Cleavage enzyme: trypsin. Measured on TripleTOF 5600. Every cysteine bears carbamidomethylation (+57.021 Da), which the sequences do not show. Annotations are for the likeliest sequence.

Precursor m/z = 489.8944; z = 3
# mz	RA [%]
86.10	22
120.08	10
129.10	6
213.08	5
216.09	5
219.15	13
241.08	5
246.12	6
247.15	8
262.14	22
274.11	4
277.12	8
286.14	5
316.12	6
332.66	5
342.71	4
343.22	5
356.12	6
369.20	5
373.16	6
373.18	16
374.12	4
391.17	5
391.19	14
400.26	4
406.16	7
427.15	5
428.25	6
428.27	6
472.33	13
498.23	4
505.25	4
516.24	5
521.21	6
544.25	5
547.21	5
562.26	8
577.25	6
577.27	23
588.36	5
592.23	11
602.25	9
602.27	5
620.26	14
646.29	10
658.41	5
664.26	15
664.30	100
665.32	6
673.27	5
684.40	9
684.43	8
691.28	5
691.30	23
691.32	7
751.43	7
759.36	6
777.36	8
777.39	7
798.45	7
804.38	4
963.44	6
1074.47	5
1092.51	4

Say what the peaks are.
| m/z | ion |
|---|---|
| 262.14 | y2 +DK |
| 391.19 | y3 +E |
| 577.27 | y4 +W |
| 664.30 | y5 +S |
| 332.66 | y5++ |
| 777.39 | y6 +L |
| 963.44 | y8 +DA |
| 1092.51 | y9 +E |
| 247.15 | b2 +VF |
| 505.25 | b4 +EE |
| 620.26 | b5 +D |
| 691.30 | b6 +A |
| 804.38 | b7 +L |
| 129.10 | y1-H2O |
| 373.18 | y3-H2O |
| 646.29 | y5-H2O |
| 759.36 | y6-H2O |
| 1074.47 | y9-H2O |
| 602.27 | y10-H2O++ |
| 602.25 | b5-H2O |
| 673.27 | b6-H2O |
| 219.15 | a2 |
| 277.12 | internal FE |
| 316.12 | internal EDA |
| 406.16 | internal FEE |
| 86.10 | imm(L/I) |
| 120.08 | imm(F) |

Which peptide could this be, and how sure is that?
VFEEDALSWEDK (99%)

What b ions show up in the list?
b2, b4, b5, b6 and b7.

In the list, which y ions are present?
y2, y3, y4, y5, y6, y8 and y9.

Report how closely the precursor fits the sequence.
The deviation from the calculated m/z of 489.8928 is +3.3 ppm.